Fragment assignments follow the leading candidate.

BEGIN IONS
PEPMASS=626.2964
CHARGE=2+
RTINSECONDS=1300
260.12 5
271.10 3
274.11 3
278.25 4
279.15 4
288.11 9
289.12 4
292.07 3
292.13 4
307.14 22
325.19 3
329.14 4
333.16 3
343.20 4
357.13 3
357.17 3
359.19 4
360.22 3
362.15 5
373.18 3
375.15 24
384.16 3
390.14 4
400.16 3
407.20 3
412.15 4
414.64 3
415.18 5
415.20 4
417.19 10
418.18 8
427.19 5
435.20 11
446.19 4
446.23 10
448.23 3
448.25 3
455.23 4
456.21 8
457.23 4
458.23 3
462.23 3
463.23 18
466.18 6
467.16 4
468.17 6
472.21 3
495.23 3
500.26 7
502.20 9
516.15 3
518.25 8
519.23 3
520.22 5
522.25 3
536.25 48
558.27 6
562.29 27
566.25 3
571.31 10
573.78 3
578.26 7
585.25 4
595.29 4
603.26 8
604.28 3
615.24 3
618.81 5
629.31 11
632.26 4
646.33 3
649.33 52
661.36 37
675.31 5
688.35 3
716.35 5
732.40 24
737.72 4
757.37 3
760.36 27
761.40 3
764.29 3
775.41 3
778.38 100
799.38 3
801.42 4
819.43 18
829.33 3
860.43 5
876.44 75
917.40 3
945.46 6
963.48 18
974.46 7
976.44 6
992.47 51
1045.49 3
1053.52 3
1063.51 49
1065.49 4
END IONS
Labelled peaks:
| m/z | ion |
|---|---|
| 260.12 | b3 |
| 307.14 | y2 |
| 325.19 | int. LTQ-18 |
| 343.20 | int. LTQ |
| 375.15 | b4 |
| 390.14 | int. TQC[Carbamidomethyl] |
| 415.18 | int. ADVE |
| 417.19 | y3-18 |
| 418.18 | y3-17 |
| 456.21 | b5-18 |
| 457.23 | int. DVEL |
| 519.23 | y4-17 |
| 536.25 | y4 |
| 573.78 | y10-18^2+ |
| 585.25 | b6-18 |
| 603.26 | b6 |
| 649.33 | y5 |
| 688.35 | a7 |
| 716.35 | b7 |
| 760.36 | y6-18 |
| 778.38 | y6 |
| 799.38 | b8-18 |
| 945.46 | b9 |
| 974.46 | y8-18 |
| 992.47 | y8 |
| 1045.49 | y9-18 |
| 1063.51 | y9 |
Putative peptide: STADVELTQC[Carbamidomethyl]K [firm]
Mods: carbamidomethylation on C10; Formula: C50H86N14O21S; Theoretical neutral mass: 1250.5813 Da; Mass error: -2.4 ppm; Explained intensity: 48%; Order not fixed by the main ion series: S1-T2, T8-Q9, C10-K11

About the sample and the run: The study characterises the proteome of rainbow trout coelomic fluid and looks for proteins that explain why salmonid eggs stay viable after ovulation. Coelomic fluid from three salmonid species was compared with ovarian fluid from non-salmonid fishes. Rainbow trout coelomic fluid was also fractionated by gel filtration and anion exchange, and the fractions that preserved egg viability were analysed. The proteins were cleaved with trypsin. Tandem mass spectra were obtained on timsTOF Pro.